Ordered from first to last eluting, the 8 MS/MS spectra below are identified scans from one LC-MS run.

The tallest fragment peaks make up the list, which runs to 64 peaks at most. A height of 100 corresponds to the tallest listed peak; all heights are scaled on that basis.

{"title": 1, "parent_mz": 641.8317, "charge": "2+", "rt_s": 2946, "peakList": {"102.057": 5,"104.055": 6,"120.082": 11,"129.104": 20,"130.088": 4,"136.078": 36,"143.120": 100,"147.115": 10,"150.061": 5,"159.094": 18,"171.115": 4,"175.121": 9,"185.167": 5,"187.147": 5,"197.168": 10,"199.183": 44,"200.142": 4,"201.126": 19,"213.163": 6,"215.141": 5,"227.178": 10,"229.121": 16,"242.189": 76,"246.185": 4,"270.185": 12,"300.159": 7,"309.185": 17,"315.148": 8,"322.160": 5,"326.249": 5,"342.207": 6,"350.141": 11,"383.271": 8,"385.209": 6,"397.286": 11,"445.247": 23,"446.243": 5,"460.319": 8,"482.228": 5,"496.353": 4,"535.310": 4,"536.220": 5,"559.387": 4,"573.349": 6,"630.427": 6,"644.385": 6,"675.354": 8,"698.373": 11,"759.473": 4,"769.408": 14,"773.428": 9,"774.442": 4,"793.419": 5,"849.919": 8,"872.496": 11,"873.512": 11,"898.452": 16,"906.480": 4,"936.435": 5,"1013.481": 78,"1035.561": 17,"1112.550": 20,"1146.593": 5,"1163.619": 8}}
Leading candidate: (+57.02)-LVDEAYNFVR, good
PTMs: carbamidomethylation on the N-terminus
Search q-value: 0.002
Assigned peaks: {"102.057": "imm E", "120.082": "imm F", "136.078": "imm Y", "143.120": "a(1)", "171.115": "b(1)", "175.121": "y(1)", "242.189": "a(2)", "270.185": "b(2)", "385.209": "b(3)", "535.310": "y(4)", "698.373": "y(5)", "769.408": "y(6)", "898.452": "y(7)", "1013.481": "y(8)", "1112.550": "y(9)"}

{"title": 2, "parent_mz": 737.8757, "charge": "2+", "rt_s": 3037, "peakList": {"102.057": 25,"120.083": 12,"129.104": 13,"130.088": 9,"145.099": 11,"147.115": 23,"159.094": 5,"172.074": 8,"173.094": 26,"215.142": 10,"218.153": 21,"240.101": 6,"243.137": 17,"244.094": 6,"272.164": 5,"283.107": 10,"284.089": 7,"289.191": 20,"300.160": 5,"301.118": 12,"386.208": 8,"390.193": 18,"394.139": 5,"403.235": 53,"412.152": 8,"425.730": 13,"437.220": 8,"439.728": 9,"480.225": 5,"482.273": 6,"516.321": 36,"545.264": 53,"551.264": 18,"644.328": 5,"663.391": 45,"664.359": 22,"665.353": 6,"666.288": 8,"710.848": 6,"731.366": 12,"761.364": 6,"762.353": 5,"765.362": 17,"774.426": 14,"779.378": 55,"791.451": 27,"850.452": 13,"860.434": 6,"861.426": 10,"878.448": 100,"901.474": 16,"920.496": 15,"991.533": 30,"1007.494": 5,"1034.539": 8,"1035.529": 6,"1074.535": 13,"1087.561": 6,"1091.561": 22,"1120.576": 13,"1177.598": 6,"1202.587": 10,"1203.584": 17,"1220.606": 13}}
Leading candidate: TAVDWGISVPGDEK via the M+1 peak, firm
PTMs: none
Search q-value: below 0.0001
Assigned peaks: {"102.057": "imm E", "129.104": "y(1)-H2O", "130.088": "y(1)-NH3", "145.099": "a(2)", "147.115": "y(1)", "159.094": "imm W", "173.094": "b(2)", "272.164": "b(3)", "545.264": "y(5)", "644.328": "y(6)", "731.366": "y(7)", "901.474": "y(9)", "1087.561": "y(10)", "1202.587": "y(11)", "1203.584": "y(11) isotope"}

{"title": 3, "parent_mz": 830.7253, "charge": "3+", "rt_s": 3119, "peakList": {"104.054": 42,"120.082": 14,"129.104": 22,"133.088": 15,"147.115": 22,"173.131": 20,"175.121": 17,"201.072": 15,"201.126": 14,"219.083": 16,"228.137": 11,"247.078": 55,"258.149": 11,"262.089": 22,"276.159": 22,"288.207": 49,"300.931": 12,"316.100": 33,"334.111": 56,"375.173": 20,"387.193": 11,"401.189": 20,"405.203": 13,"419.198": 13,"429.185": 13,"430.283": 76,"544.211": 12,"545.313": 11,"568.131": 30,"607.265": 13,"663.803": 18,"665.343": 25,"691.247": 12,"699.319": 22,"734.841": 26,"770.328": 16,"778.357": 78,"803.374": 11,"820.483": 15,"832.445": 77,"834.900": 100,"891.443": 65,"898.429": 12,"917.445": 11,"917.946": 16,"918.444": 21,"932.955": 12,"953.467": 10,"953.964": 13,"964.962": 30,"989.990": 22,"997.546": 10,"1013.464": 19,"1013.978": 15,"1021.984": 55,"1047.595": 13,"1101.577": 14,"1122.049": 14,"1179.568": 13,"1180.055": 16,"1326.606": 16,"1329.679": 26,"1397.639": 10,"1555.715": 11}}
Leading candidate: MDSLNM(+15.99)ILSAAGQQDKYSDEEK via the M+1 peak, firm
PTMs: oxidation on M6
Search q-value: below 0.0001
Assigned peaks: {"104.054": "imm M", "129.104": "y(1)-H2O", "147.115": "y(1)", "173.131": "internal SL-CO", "201.126": "internal SL", "219.083": "a(2)", "228.137": "internal LN", "247.078": "b(2)", "258.149": "y(2)-H2O", "262.089": "internal NM(+15.99)", "276.159": "y(2)", "316.100": "b(3)-H2O", "334.111": "b(3)", "375.173": "internal LNM(+15.99)", "387.193": "y(3)-H2O", "405.203": "y(3)", "429.185": "b(4)-H2O", "544.211": "b(5)-NH3", "607.265": "y(5)", "663.803": "y(11)++", "691.247": "b(6)-NH3", "699.319": "y(12)++", "734.841": "y(13)++", "770.328": "y(6)", "778.357": "y(14)++", "834.900": "y(15)++", "891.443": "y(16)++", "898.429": "y(7)", "964.962": "y(17)++", "989.990": "y(18)-CH4SO++", "1013.464": "y(18)-NH3++", "1021.984": "y(18)++", "1122.049": "y(20)++", "1179.568": "y(21)++", "1326.606": "y(11)", "1397.639": "y(12)", "1555.715": "y(14)"}

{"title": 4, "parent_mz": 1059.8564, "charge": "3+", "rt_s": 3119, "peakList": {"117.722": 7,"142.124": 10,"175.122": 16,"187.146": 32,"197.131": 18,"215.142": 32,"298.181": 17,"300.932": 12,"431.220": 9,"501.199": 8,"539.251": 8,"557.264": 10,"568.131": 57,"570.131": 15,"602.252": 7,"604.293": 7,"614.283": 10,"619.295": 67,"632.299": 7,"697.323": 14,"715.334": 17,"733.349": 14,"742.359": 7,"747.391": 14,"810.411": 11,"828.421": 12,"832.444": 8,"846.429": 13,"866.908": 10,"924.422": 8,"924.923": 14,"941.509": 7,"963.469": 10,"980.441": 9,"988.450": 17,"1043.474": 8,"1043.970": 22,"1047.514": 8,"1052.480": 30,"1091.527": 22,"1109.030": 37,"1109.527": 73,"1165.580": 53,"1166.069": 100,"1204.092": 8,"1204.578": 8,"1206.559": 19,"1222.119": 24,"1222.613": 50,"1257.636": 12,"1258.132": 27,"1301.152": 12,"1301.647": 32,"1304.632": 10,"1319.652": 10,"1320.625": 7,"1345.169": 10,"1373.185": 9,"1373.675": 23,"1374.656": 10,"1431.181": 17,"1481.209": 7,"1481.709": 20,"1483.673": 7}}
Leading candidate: LTTDGSSAILLQQDSYYIDQSEKPMSER via the M+2 peak, good
PTMs: none
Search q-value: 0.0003
Protein match: Uridine kinase (udk, A0AB35G0G4)
Organism: Leuconostoc gelidum
Assigned peaks: {"175.122": "y(1)", "187.146": "a(2)", "197.131": "b(2)-H2O", "215.142": "b(2)", "298.181": "b(3)-H2O", "431.220": "b(4)", "557.264": "b(6)-H2O", "619.295": "y(5)", "715.334": "b(8)-H2O", "733.349": "b(8)", "747.391": "y(6)", "828.421": "b(9)-H2O", "846.429": "b(9)", "866.908": "y(14)++", "924.422": "y(15)++", "924.923": "y(15)++ isotope", "941.509": "b(10)-H2O", "963.469": "y(8)", "988.450": "y(16)++", "1043.474": "y(17)-H2O++", "1043.970": "y(17)-NH3++", "1052.480": "y(17)++", "1091.527": "y(9)", "1109.030": "y(18)++", "1109.527": "y(18)++ isotope", "1165.580": "y(19)++", "1206.559": "y(10)", "1222.119": "y(20)++", "1222.613": "y(20)++ isotope", "1257.636": "y(21)++", "1258.132": "y(21)++ isotope", "1301.152": "y(22)++", "1301.647": "y(11)-H2O", "1319.652": "y(11)", "1373.185": "y(24)++", "1373.675": "y(24)++ isotope", "1481.209": "y(26)++", "1481.709": "y(26)++ isotope"}

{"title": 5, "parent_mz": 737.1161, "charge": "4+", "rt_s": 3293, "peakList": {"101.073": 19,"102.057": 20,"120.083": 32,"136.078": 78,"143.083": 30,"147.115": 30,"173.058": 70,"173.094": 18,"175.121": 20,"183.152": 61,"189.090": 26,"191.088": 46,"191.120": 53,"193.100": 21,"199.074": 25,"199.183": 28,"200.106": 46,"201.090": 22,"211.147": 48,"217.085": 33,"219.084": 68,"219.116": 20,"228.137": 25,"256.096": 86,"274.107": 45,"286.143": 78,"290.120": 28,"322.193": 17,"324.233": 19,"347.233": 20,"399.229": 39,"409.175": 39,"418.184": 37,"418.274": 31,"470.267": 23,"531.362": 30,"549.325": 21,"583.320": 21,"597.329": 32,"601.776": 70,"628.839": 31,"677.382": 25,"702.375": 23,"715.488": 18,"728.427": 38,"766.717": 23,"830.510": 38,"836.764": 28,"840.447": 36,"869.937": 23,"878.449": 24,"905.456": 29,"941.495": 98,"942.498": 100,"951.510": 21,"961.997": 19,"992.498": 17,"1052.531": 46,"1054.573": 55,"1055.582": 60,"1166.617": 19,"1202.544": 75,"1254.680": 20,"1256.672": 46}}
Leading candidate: DTGYPIIFDATHAVQIPSGYGNHSGGNR via the M+1 peak, good
PTMs: none
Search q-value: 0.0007
Protein match: 3-deoxy-8-phosphooctulonate synthase (kdsA, A0AB35FZK8)
Organism: Leuconostoc gelidum
Assigned peaks: {"101.073": "imm Q", "120.083": "imm F", "136.078": "imm Y", "175.121": "y(1)", "189.090": "a(2)", "199.074": "b(2)-H2O", "217.085": "b(2)", "256.096": "b(3)-H2O", "274.107": "b(3)", "324.233": "internal PII", "601.776": "y(12)++", "766.717": "y(22)+++", "836.764": "y(24)+++", "992.498": "b(19)++", "1202.544": "y(12)"}

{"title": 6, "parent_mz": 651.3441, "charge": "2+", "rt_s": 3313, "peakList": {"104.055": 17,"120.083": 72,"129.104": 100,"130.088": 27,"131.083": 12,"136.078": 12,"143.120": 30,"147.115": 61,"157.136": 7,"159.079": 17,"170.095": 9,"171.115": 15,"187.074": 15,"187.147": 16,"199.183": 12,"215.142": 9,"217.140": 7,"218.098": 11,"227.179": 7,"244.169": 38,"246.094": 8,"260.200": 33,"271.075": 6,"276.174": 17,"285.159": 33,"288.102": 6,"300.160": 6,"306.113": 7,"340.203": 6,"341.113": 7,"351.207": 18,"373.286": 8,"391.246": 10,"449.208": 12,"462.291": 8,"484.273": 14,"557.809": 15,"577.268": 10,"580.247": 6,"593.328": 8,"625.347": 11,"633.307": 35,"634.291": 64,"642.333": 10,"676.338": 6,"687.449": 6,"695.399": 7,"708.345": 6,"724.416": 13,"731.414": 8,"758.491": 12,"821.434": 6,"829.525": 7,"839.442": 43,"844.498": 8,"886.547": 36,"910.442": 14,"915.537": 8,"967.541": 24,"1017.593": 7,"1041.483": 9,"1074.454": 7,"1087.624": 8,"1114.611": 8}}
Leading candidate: DAFKDVYAMLK via the M+1 peak, firm
PTMs: none
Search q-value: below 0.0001
Protein match: TatD family hydrolase (KII88_09495, A0AB35G1M3)
Organism: Leuconostoc gelidum
Assigned peaks: {"104.055": "imm M", "120.083": "imm F", "129.104": "y(1)-H2O", "130.088": "y(1)-NH3", "136.078": "imm Y", "147.115": "y(1)", "159.079": "a(2)", "187.074": "b(2)", "260.200": "y(2)", "276.174": "internal FK", "391.246": "y(3)", "449.208": "internal DVYA", "484.273": "y(8)++", "557.809": "y(9)++", "577.268": "b(5)", "593.328": "y(10)++", "625.347": "y(5)", "642.333": "precursor-NH3++", "676.338": "b(6)", "724.416": "y(6)", "821.434": "y(7)-H2O", "839.442": "y(7)", "910.442": "b(8)", "967.541": "y(8)", "1041.483": "b(9)", "1114.611": "y(9)"}

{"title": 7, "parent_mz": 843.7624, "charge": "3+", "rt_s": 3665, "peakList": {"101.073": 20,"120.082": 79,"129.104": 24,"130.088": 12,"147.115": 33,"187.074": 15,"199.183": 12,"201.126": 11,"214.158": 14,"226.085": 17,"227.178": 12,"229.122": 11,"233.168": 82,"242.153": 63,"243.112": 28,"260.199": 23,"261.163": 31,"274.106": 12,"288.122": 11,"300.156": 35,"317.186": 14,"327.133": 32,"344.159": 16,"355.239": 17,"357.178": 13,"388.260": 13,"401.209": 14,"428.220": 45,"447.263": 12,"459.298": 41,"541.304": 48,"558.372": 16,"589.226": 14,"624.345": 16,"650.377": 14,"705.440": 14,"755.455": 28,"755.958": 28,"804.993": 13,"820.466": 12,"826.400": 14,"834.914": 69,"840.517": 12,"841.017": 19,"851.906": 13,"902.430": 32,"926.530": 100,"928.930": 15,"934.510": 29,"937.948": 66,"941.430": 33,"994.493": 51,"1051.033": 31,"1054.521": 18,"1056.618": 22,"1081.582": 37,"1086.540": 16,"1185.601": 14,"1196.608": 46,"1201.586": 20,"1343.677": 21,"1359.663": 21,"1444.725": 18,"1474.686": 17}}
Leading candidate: ADIQLIATDLDGTFLSDDKSFDK via the M+1 peak, firm
PTMs: none
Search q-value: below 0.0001
Protein match: HAD-IIB family hydrolase (KIJ07_00760, A0ABS7V1V7)
Organism: Leuconostoc gelidum
Assigned peaks: {"101.073": "imm Q", "120.082": "imm F", "129.104": "y(1)-H2O", "130.088": "y(1)-NH3", "147.115": "y(1)", "187.074": "b(2)", "274.106": "internal DGT", "288.122": "internal ATD", "300.156": "b(3)", "355.239": "internal IQL", "357.178": "internal DIQ", "401.209": "internal IATD", "428.220": "b(4)", "541.304": "b(5)", "624.345": "y(5)", "851.906": "y(15)++", "902.430": "y(16)++", "937.948": "y(17)++", "941.430": "y(8)", "994.493": "y(18)++", "1051.033": "y(19)++", "1054.521": "y(9)", "1201.586": "y(10)", "1359.663": "y(12)", "1474.686": "y(13)"}

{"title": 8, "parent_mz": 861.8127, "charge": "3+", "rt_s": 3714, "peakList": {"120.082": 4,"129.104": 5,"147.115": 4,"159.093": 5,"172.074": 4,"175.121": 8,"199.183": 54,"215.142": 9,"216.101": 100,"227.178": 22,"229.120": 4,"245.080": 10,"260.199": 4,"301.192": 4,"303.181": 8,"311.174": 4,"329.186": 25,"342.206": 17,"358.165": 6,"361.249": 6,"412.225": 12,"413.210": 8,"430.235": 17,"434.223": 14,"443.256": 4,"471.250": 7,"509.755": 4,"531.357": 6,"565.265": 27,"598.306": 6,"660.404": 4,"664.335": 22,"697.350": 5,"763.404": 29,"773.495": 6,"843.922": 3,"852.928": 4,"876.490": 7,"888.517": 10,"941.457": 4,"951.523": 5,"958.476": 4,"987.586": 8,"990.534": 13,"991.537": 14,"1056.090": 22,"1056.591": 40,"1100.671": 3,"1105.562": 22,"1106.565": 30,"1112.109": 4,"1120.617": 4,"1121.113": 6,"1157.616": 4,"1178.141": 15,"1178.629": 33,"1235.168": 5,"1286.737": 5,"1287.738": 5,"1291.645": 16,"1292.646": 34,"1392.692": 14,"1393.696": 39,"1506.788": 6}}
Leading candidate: LLDEPIEELDKGEIVDIEGLTLK via the M+2 peak, firm
PTMs: none
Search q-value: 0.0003
Protein match: Multidrug resistance ABC transporter ATP-binding and permease protein (KII88_04675, A0AB35FYR6)
Organism: Leuconostoc gelidum
Assigned peaks: {"129.104": "y(1)-H2O", "147.115": "y(1)", "199.183": "a(2)", "227.178": "b(2)", "260.199": "y(2)", "342.206": "b(3)", "358.165": "internal LDE", "361.249": "y(3)", "443.256": "a(4)", "471.250": "b(4)", "531.357": "y(5)", "660.404": "y(6)", "697.350": "internal PIEELD", "888.517": "y(8)", "987.586": "y(9)", "1056.090": "y(19)++", "1056.591": "y(19)++ isotope", "1100.671": "y(10)", "1112.109": "y(20)-NH3++", "1120.617": "y(20)++", "1121.113": "y(20)++ isotope", "1286.737": "y(12)", "1287.738": "y(12) isotope"}

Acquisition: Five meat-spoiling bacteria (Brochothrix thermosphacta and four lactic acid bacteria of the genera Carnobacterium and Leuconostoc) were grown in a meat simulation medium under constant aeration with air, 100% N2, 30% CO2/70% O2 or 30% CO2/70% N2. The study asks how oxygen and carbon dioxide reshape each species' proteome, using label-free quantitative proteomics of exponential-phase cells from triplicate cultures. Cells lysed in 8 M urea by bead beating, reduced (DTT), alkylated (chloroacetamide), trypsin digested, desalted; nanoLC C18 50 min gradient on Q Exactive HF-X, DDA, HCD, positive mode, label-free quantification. Conditions of this sample: material: bacterial cells; medium: meat simulation medium; time: exponential growth phase. The peptides come from proteins digested with trypsin. Peptides were fragmented with HCD and the spectra were recorded on Q Exactive HF-X.